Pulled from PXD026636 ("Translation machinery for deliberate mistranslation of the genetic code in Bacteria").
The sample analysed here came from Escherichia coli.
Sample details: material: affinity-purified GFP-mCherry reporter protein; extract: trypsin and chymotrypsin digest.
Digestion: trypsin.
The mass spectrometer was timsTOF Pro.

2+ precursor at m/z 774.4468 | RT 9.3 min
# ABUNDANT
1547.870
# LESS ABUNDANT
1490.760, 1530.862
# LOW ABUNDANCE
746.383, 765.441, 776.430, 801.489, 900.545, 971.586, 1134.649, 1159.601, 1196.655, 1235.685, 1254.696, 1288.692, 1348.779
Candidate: QALTYAVNKDAIIK
Probability correct: 90%
PTMs: none
Formula: C70H118N18O21
Mass error: +4.6 ppm
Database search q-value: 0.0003
Protein's organism: Escherichia coli
Precursor neutral mass: 1546.879 Da
Identified fragments: 801.489 y7, 900.545 y8, 971.586 y9, 1134.649 y10, 1235.685 y11, 1348.779 y12, 1288.692 b12, 765.441 precursor-H2O 2+, 1547.870 precursor